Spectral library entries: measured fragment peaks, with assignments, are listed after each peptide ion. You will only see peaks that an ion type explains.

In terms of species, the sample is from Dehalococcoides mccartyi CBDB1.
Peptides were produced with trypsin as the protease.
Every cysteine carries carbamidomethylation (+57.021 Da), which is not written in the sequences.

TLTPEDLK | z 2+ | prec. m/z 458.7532
(129.103 : 9) (y1-H2O),(130.086 : 6) (y1-NH3),(147.113 : 8) (y1),(171.113 : 9) (internal-TP-CO),(187.144 : 100) (a2),(199.108 : 3) (internal-TP),
(201.124 : 4) (internal-DL-CO),(215.139 : 31) (b2),(229.118 : 3) (internal-DL),(260.197 : 24) (y2),(301.164 : 7) (y5²⁺),(316.187 : 6) (b3),
(342.130 : 10) (internal-PED),(342.682 : 6) (y6-H2O²⁺),(351.688 : 4) (y6²⁺),(357.214 : 3) (y3-H2O),(375.224 : 7) (y3),(399.223 : 3) (y7-H2O²⁺),
(443.177 : 5) (internal-TPED),(449.748 : 6) (prec-H2O²⁺),(450.248 : 7) (prec-H2O²⁺+i),(455.215 : 4) (internal-PEDL),(504.268 : 4) (y4),(583.308 : 3) (y5-H2O),
(601.319 : 49) (y5),(639.302 : 5) (b6-H2O),(684.358 : 7) (y6-H2O),(702.368 : 72) (y6)
Confidence: confident, 99%

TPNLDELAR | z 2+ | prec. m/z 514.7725
(171.113 : 29) (a2),(175.119 : 15) (y1),(199.107 : 25) (b2),(313.151 : 9) (b3),(359.240 : 10) (y3),(426.234 : 16) (b4),
(455.735 : 13) (y8-NH3²⁺),(464.249 : 100) (y8²⁺),(488.284 : 17) (y4),(506.261 : 11) (prec-NH3²⁺),(603.311 : 62) (y5),(716.394 : 41) (y6),
(830.437 : 57) (y7)
Confidence: confident, 99%

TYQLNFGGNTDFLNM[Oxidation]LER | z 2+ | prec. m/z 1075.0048
(237.123 : 23) (a2),(265.118 : 20) (b2),(393.177 : 48) (b3),(678.324 : 35) (y5),(767.371 : 37) (b6),(933.939 : 20) (y16-H2O²⁺),
(938.472 : 35) (y7),(1154.539 : 33) (y9),(1325.620 : 31) (y11),(1382.638 : 100) (y12),(1529.714 : 30) (y13),(1530.709 : 39) (y13+i),
(1643.751 : 44) (y14),(1828.826 : 21) (b16-NH3)
Confidence: confident, 99%

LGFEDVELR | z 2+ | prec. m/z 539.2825
(171.113 : 14) (b2),(288.203 : 18) (y2),(318.181 : 10) (b3),(417.246 : 19) (y3),(454.230 : 32) (y7²⁺),(516.314 : 27) (y4),
(631.341 : 97) (y5),(760.385 : 80) (y6),(907.450 : 36) (y7),(964.474 : 100) (y8)
Confidence: confident, 99%

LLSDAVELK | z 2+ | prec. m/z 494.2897
(129.102 : 4) (y1-H2O),(130.086 : 2) (y1-NH3),(147.113 : 5) (y1),(199.181 : 71) (a2),(201.123 : 2) (internal-LS),(227.176 : 20) (b2),
(229.119 : 3) (internal-VE),(242.187 : 2) (y2-H2O),(260.197 : 7) (y2),(274.104 : 2) (internal-SDA),(300.155 : 1) (internal-AVE),(314.208 : 2) (b3),
(371.228 : 3) (y3-H2O),(373.172 : 2) (internal-SDAV),(389.240 : 4) (y3),(428.743 : 2) (y8-H2O²⁺),(485.284 : 3) (prec-H2O²⁺),(488.308 : 3) (y4),
(559.346 : 10) (y5),(674.373 : 8) (y6),(743.396 : 2) (y7-H2O),(761.405 : 100) (y7),(856.476 : 3) (y8-H2O),(874.489 : 19) (y8)
Confidence: confident, 99%

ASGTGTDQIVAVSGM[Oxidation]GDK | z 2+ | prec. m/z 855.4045
(198.087 : 8) (b3-H2O),(317.145 : 11) (b4),(356.158 : 6) (b5-H2O),(466.200 : 7) (y4),(523.216 : 8) (y5),(546.252 : 11) (y6-CH4SO),
(610.251 : 64) (y6),(645.318 : 8) (y7-CH4SO),(700.292 : 12) (b8-H2O),(709.319 : 35) (y7),(718.304 : 10) (b8),(767.863 : 7) (y16-NH3²⁺),
(780.357 : 68) (y8),(813.379 : 14) (b9-H2O),(815.426 : 16) (y9-CH4SO),(831.386 : 9) (b9),(846.403 : 13) (prec-H2O²⁺),(879.425 : 100) (y9),
(912.439 : 14) (b10-H2O),(928.515 : 8) (y10-CH4SO),(930.451 : 9) (b10),(992.509 : 26) (y10),(1001.499 : 9) (b11),(1082.549 : 9) (b12-H2O),
(1103.546 : 7) (y11-NH3),(1120.571 : 16) (y11),(1235.596 : 15) (y12),(1236.603 : 19) (y12+i),(1329.664 : 6) (y14-CH4SO),(1336.643 : 12) (y13),
(1375.649 : 7) (y14-H2O),(1393.659 : 12) (y14),(1394.664 : 16) (y14+i)
Confidence: confident, 99%